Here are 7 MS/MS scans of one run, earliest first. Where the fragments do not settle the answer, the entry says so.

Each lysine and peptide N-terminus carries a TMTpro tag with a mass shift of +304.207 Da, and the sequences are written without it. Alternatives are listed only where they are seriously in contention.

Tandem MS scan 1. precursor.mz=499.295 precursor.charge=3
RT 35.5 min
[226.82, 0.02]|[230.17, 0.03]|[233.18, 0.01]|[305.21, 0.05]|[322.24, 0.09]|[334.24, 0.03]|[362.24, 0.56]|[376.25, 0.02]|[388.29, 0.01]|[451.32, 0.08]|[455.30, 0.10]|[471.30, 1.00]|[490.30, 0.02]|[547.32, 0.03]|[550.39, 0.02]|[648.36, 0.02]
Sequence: ANGTSQT[-18.0106]VK
Confidence: speculative
Next best: ANGTS[-18.0106]QTVK - speculative
Peak assignments, assuming the first:
[226.82, 0.02] <?>|[230.17, 0.03] <?>|[233.18, 0.01] <?>|[305.21, 0.05] <intact tag>|[322.24, 0.09] <?>|[334.24, 0.03] <?>|[362.24, 0.56] <?>|[376.25, 0.02] <b1>|[388.29, 0.01] <?>|[451.32, 0.08] <y1>|[455.30, 0.10] <?>|[471.30, 1.00] <?>|[490.30, 0.02] <b2>|[547.32, 0.03] <b3>|[550.39, 0.02] <y2>|[648.36, 0.02] <b4>

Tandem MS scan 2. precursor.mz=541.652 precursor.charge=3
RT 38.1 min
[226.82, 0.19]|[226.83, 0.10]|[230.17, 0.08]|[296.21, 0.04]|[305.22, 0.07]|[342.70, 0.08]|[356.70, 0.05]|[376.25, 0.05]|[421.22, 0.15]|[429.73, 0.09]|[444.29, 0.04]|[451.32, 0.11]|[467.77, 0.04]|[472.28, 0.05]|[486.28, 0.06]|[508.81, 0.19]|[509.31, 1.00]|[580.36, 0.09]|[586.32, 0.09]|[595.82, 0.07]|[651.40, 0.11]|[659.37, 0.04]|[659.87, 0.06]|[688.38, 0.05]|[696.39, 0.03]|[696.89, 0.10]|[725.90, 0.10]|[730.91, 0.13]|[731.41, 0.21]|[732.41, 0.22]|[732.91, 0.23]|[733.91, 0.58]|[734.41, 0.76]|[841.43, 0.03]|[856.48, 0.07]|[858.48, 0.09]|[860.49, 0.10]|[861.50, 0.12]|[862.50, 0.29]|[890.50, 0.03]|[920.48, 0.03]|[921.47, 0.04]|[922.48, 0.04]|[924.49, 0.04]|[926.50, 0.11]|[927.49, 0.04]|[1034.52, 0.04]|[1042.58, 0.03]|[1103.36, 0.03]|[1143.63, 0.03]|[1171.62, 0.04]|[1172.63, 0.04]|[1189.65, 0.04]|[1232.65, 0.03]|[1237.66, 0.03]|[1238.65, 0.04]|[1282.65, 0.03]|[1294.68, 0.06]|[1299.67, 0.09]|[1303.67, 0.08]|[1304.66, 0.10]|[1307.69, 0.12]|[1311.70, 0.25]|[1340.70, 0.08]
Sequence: RMHELAEK picked at isotope +1
Confidence: tentative
Peak assignments:
[226.82, 0.19] <?>|[226.83, 0.10] <?>|[230.17, 0.08] <?>|[296.21, 0.04] <?>|[305.22, 0.07] <intact tag>|[342.70, 0.08] <?>|[356.70, 0.05] <b3-17^2+>|[376.25, 0.05] <?>|[421.22, 0.15] <b4-17^2+>|[429.73, 0.09] <b4^2+>|[444.29, 0.04] <?>|[451.32, 0.11] <y1>|[467.77, 0.04] <?>|[472.28, 0.05] <?>|[486.28, 0.06] <b5^2+>|[508.81, 0.19] <?>|[509.31, 1.00] <?>|[580.36, 0.09] <y2>|[586.32, 0.09] <b7^2+>|[595.82, 0.07] <?>|[651.40, 0.11] <y3>|[659.37, 0.04] <?>|[659.87, 0.06] <?>|[688.38, 0.05] <?>|[696.39, 0.03] <?>|[696.89, 0.10] <?>|[725.90, 0.10] <?>|[730.91, 0.13] <?>|[731.41, 0.21] <?>|[732.41, 0.22] <?>|[732.91, 0.23] <?>|[733.91, 0.58] <?>|[734.41, 0.76] <?>|[841.43, 0.03] <b4-17>|[856.48, 0.07] <?>|[858.48, 0.09] <?>|[860.49, 0.10] <?>|[861.50, 0.12] <?>|[862.50, 0.29] <?>|[890.50, 0.03] <?>|[920.48, 0.03] <?>|[921.47, 0.04] <?>|[922.48, 0.04] <?>|[924.49, 0.04] <?>|[926.50, 0.11] <?>|[927.49, 0.04] <?>|[1034.52, 0.04] <?>|[1042.58, 0.03] <b6>|[1103.36, 0.03] <?>|[1143.63, 0.03] <a7>|[1171.62, 0.04] <b7>|[1172.63, 0.04] <b7 iso1>|[1189.65, 0.04] <?>|[1232.65, 0.03] <?>|[1237.66, 0.03] <?>|[1238.65, 0.04] <?>|[1282.65, 0.03] <?>|[1294.68, 0.06] <?>|[1299.67, 0.09] <?>|[1303.67, 0.08] <?>|[1304.66, 0.10] <?>|[1307.69, 0.12] <?>|[1311.70, 0.25] <?>|[1340.70, 0.08] <?>

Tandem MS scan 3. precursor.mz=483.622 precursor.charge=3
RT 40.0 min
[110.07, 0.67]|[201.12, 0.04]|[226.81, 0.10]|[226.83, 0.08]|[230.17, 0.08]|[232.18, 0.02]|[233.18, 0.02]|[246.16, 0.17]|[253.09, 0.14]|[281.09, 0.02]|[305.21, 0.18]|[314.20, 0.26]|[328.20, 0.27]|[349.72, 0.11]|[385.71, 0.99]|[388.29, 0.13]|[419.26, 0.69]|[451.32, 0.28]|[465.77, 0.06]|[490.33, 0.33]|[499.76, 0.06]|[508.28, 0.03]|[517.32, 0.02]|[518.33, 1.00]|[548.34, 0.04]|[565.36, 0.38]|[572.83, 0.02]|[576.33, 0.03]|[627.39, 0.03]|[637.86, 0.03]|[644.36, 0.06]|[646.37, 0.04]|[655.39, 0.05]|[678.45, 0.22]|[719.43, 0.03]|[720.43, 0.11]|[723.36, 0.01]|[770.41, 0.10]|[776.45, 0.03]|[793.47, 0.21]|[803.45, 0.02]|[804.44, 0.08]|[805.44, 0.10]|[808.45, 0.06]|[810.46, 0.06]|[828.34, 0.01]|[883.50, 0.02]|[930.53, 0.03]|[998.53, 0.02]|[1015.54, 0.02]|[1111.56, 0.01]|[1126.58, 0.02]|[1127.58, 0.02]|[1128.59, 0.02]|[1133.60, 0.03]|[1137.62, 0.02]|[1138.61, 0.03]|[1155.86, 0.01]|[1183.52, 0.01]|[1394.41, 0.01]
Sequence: NVHDLNK picked at isotope +1
Confidence: firm
Source protein: DNA repair protein RadA (radA, Q6MJQ7); Organism: Bdellovibrio bacteriovorus
Peak assignments:
[110.07, 0.67] <immonium H>|[201.12, 0.04] <?>|[226.81, 0.10] <?>|[226.83, 0.08] <?>|[230.17, 0.08] <?>|[232.18, 0.02] <?>|[233.18, 0.02] <?>|[246.16, 0.17] <?>|[253.09, 0.14] <int. HD>|[281.09, 0.02] <?>|[305.21, 0.18] <intact tag>|[314.20, 0.26] <?>|[328.20, 0.27] <b3^2+>|[349.72, 0.11] <?>|[385.71, 0.99] <b4^2+>|[388.29, 0.13] <?>|[419.26, 0.69] <b1>|[451.32, 0.28] <y1>|[465.77, 0.06] <y5^2+>|[490.33, 0.33] <a2>|[499.76, 0.06] <?>|[508.28, 0.03] <?>|[517.32, 0.02] <?>|[518.33, 1.00] <b2>|[548.34, 0.04] <y2-17>|[565.36, 0.38] <y2>|[572.83, 0.02] <?>|[576.33, 0.03] <?>|[627.39, 0.03] <a3>|[637.86, 0.03] <?>|[644.36, 0.06] <?>|[646.37, 0.04] <?>|[655.39, 0.05] <b3>|[678.45, 0.22] <y3>|[719.43, 0.03] <?>|[720.43, 0.11] <?>|[723.36, 0.01] <?>|[770.41, 0.10] <b4>|[776.45, 0.03] <y4-17>|[793.47, 0.21] <y4>|[803.45, 0.02] <?>|[804.44, 0.08] <?>|[805.44, 0.10] <?>|[808.45, 0.06] <?>|[810.46, 0.06] <?>|[828.34, 0.01] <?>|[883.50, 0.02] <b5>|[930.53, 0.03] <y5>|[998.53, 0.02] <?>|[1015.54, 0.02] <?>|[1111.56, 0.01] <?>|[1126.58, 0.02] <?>|[1127.58, 0.02] <?>|[1128.59, 0.02] <?>|[1133.60, 0.03] <?>|[1137.62, 0.02] <?>|[1138.61, 0.03] <?>|[1155.86, 0.01] <?>|[1183.52, 0.01] <?>|[1394.41, 0.01] <?>

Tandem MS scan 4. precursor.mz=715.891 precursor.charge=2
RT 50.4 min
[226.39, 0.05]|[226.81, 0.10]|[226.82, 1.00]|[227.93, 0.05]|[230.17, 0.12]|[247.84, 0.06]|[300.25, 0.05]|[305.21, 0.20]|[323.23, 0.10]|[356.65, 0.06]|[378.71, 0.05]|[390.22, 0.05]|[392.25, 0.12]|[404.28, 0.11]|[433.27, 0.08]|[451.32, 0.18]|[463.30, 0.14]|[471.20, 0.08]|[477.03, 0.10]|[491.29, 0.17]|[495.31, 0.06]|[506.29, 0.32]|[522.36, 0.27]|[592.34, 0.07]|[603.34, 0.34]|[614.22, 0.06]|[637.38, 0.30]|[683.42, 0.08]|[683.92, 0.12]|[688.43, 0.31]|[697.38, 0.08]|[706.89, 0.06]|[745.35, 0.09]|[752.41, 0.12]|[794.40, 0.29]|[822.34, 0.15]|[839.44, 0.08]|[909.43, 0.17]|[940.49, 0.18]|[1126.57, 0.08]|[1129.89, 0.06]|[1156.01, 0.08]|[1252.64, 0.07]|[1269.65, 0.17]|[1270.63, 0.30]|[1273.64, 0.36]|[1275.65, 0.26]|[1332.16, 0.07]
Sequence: WTSN[+0.9840]DAK
Confidence: firm
Source protein: HTH cro/C1-type domain-containing protein (Bd1885, Q6MLW8); Organism: Bdellovibrio bacteriovorus
Peak assignments:
[226.39, 0.05] <?>|[226.81, 0.10] <?>|[226.82, 1.00] <?>|[227.93, 0.05] <?>|[230.17, 0.12] <?>|[247.84, 0.06] <?>|[300.25, 0.05] <?>|[305.21, 0.20] <intact tag>|[323.23, 0.10] <?>|[356.65, 0.06] <?>|[378.71, 0.05] <?>|[390.22, 0.05] <?>|[392.25, 0.12] <?>|[404.28, 0.11] <?>|[433.27, 0.08] <?>|[451.32, 0.18] <y1>|[463.30, 0.14] <a1>|[471.20, 0.08] <?>|[477.03, 0.10] <?>|[491.29, 0.17] <b1>|[495.31, 0.06] <?>|[506.29, 0.32] <?>|[522.36, 0.27] <y2>|[592.34, 0.07] <b2>|[603.34, 0.34] <?>|[614.22, 0.06] <?>|[637.38, 0.30] <y3>|[683.42, 0.08] <?>|[683.92, 0.12] <?>|[688.43, 0.31] <?>|[697.38, 0.08] <?>|[706.89, 0.06] <precursor-18^2+>|[745.35, 0.09] <?>|[752.41, 0.12] <y4>|[794.40, 0.29] <b4>|[822.34, 0.15] <?>|[839.44, 0.08] <y5>|[909.43, 0.17] <b5>|[940.49, 0.18] <y6>|[1126.57, 0.08] <?>|[1129.89, 0.06] <?>|[1156.01, 0.08] <?>|[1252.64, 0.07] <?>|[1269.65, 0.17] <?>|[1270.63, 0.30] <?>|[1273.64, 0.36] <?>|[1275.65, 0.26] <?>|[1332.16, 0.07] <?>

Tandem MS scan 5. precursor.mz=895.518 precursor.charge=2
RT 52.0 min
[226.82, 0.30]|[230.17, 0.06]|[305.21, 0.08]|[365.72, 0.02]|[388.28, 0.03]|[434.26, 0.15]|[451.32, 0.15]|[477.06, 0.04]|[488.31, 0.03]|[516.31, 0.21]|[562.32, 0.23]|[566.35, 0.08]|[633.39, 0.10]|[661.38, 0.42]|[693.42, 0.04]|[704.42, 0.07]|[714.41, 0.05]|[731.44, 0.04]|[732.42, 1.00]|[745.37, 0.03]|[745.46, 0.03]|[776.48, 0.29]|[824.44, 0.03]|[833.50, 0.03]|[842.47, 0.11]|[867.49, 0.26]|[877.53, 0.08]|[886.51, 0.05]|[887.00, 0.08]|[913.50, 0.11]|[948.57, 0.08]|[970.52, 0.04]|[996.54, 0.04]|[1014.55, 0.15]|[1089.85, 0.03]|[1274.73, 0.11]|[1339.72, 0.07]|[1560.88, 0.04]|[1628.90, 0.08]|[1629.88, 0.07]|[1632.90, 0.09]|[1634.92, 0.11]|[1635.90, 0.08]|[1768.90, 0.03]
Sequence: PNPTQATPIDK
Confidence: firm
Peak assignments:
[226.82, 0.30] <?>|[230.17, 0.06] <?>|[305.21, 0.08] <intact tag>|[365.72, 0.02] <?>|[388.28, 0.03] <?>|[434.26, 0.15] <?>|[451.32, 0.15] <y1>|[477.06, 0.04] <?>|[488.31, 0.03] <a2>|[516.31, 0.21] <b2>|[562.32, 0.23] <?>|[566.35, 0.08] <y2>|[633.39, 0.10] <?>|[661.38, 0.42] <?>|[693.42, 0.04] <?>|[704.42, 0.07] <?>|[714.41, 0.05] <b4>|[731.44, 0.04] <?>|[732.42, 1.00] <?>|[745.37, 0.03] <?>|[745.46, 0.03] <?>|[776.48, 0.29] <y4>|[824.44, 0.03] <?>|[833.50, 0.03] <?>|[842.47, 0.11] <b5>|[867.49, 0.26] <?>|[877.53, 0.08] <y5>|[886.51, 0.05] <precursor-18^2+>|[887.00, 0.08] <precursor-17^2+>|[913.50, 0.11] <b6>|[948.57, 0.08] <y6>|[970.52, 0.04] <?>|[996.54, 0.04] <b7-18>|[1014.55, 0.15] <b7>|[1089.85, 0.03] <?>|[1274.73, 0.11] <y9>|[1339.72, 0.07] <b10>|[1560.88, 0.04] <?>|[1628.90, 0.08] <?>|[1629.88, 0.07] <?>|[1632.90, 0.09] <?>|[1634.92, 0.11] <?>|[1635.90, 0.08] <?>|[1768.90, 0.03] <?>

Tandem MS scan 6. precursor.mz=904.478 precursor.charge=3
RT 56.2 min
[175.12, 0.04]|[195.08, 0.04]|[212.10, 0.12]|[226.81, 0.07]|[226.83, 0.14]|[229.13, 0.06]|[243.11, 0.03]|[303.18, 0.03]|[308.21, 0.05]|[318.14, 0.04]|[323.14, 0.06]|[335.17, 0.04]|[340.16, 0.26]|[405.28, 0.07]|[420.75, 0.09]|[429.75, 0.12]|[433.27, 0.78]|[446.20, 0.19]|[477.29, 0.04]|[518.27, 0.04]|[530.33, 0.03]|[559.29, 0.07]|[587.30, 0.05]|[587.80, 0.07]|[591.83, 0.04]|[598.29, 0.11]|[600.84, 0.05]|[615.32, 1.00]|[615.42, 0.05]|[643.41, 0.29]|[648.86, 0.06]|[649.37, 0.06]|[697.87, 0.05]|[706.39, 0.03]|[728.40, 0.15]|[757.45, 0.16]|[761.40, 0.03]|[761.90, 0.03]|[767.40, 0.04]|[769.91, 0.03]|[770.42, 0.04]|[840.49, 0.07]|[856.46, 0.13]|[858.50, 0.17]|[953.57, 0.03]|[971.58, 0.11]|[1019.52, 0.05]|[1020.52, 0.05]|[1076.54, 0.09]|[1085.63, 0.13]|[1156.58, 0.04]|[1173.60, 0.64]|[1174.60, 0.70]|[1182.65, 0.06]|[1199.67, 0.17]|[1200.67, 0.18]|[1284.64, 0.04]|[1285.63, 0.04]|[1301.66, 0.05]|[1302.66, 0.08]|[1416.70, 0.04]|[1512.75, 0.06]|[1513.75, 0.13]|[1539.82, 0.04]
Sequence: QPINTLNNPNQPGYQIPSQQR
Confidence: firm
Peak assignments:
[175.12, 0.04] <y1>|[195.08, 0.04] <?>|[212.10, 0.12] <int. NP>|[226.81, 0.07] <?>|[226.83, 0.14] <?>|[229.13, 0.06] <?>|[243.11, 0.03] <int. NQ>|[303.18, 0.03] <y2>|[308.21, 0.05] <?>|[318.14, 0.04] <int. PGY>|[323.14, 0.06] <?>|[335.17, 0.04] <?>|[340.16, 0.26] <int. PNQ>|[405.28, 0.07] <a1>|[420.75, 0.09] <?>|[429.75, 0.12] <?>|[433.27, 0.78] <b1>|[446.20, 0.19] <int. QPGY>|[477.29, 0.04] <?>|[518.27, 0.04] <y4>|[530.33, 0.03] <b2>|[559.29, 0.07] <int. PGYQI>|[587.30, 0.05] <y10^2+>|[587.80, 0.07] <y10^2+ iso1>|[591.83, 0.04] <?>|[598.29, 0.11] <y5-17>|[600.84, 0.05] <?>|[615.32, 1.00] <y5>|[615.42, 0.05] <a3>|[643.41, 0.29] <b3>|[648.86, 0.06] <?>|[649.37, 0.06] <?>|[697.87, 0.05] <?>|[706.39, 0.03] <?>|[728.40, 0.15] <y6>|[757.45, 0.16] <b4>|[761.40, 0.03] <?>|[761.90, 0.03] <?>|[767.40, 0.04] <?>|[769.91, 0.03] <?>|[770.42, 0.04] <?>|[840.49, 0.07] <b5-18>|[856.46, 0.13] <y7>|[858.50, 0.17] <b5>|[953.57, 0.03] <b6-18>|[971.58, 0.11] <b6>|[1019.52, 0.05] <y8>|[1020.52, 0.05] <y8 iso1>|[1076.54, 0.09] <y9>|[1085.63, 0.13] <b7>|[1156.58, 0.04] <y10-17>|[1173.60, 0.64] <y10>|[1174.60, 0.70] <y10 iso1>|[1182.65, 0.06] <b8-17>|[1199.67, 0.17] <b8>|[1200.67, 0.18] <b8 iso1>|[1284.64, 0.04] <y11-17>|[1285.63, 0.04] <y11-17 iso1>|[1301.66, 0.05] <y11>|[1302.66, 0.08] <?>|[1416.70, 0.04] <?>|[1512.75, 0.06] <y13>|[1513.75, 0.13] <?>|[1539.82, 0.04] <?>

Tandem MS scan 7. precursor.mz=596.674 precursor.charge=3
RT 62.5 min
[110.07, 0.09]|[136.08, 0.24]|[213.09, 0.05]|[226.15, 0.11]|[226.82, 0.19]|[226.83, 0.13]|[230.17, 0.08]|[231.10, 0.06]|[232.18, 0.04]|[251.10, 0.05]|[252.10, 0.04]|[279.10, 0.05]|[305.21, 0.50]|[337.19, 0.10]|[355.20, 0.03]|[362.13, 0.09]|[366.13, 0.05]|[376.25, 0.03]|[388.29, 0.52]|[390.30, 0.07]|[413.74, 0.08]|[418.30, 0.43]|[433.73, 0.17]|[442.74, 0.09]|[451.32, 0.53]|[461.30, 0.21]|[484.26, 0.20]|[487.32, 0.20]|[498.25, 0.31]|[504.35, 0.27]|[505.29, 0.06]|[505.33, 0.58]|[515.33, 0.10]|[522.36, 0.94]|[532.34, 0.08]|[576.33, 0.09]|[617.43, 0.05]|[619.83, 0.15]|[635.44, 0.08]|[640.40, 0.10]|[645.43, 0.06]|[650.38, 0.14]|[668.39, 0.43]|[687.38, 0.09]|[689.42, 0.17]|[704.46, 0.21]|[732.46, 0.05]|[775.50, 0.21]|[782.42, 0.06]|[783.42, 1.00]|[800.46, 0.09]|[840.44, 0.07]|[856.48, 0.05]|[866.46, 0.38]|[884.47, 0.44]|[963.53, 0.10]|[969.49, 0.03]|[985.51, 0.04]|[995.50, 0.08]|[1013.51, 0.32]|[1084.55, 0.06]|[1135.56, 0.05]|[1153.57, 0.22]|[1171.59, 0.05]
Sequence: LSYDTEAS[-18.0106]IAK
Confidence: good
Peak assignments:
[110.07, 0.09] <?>|[136.08, 0.24] <immonium Y>|[213.09, 0.05] <int. TE-18>|[226.15, 0.11] <?>|[226.82, 0.19] <?>|[226.83, 0.13] <?>|[230.17, 0.08] <?>|[231.10, 0.06] <int. TE>|[232.18, 0.04] <?>|[251.10, 0.05] <int. SY>|[252.10, 0.04] <?>|[279.10, 0.05] <int. YD>|[305.21, 0.50] <intact tag>|[337.19, 0.10] <?>|[355.20, 0.03] <?>|[362.13, 0.09] <?>|[366.13, 0.05] <int. SYD>|[376.25, 0.03] <?>|[388.29, 0.52] <?>|[390.30, 0.07] <a1>|[413.74, 0.08] <?>|[418.30, 0.43] <b1>|[433.73, 0.17] <?>|[442.74, 0.09] <?>|[451.32, 0.53] <y1>|[461.30, 0.21] <?>|[484.26, 0.20] <?>|[487.32, 0.20] <b2-18>|[498.25, 0.31] <?>|[504.35, 0.27] <y2-18>|[505.29, 0.06] <?>|[505.33, 0.58] <b2>|[515.33, 0.10] <?>|[522.36, 0.94] <y2>|[532.34, 0.08] <?>|[576.33, 0.09] <?>|[617.43, 0.05] <y3-18>|[619.83, 0.15] <?>|[635.44, 0.08] <y3>|[640.40, 0.10] <a3>|[645.43, 0.06] <?>|[650.38, 0.14] <b3-18>|[668.39, 0.43] <b3>|[687.38, 0.09] <?>|[689.42, 0.17] <?>|[704.46, 0.21] <y4>|[732.46, 0.05] <?>|[775.50, 0.21] <y5>|[782.42, 0.06] <?>|[783.42, 1.00] <b4>|[800.46, 0.09] <?>|[840.44, 0.07] <?>|[856.48, 0.05] <a5>|[866.46, 0.38] <b5-18>|[884.47, 0.44] <b5>|[963.53, 0.10] <?>|[969.49, 0.03] <?>|[985.51, 0.04] <a6>|[995.50, 0.08] <b6-18>|[1013.51, 0.32] <b6>|[1084.55, 0.06] <b7>|[1135.56, 0.05] <b8-18>|[1153.57, 0.22] <b8>|[1171.59, 0.05] <?>

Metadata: The sample was digested using trypsin. MS instrument: Orbitrap Fusion Lumos.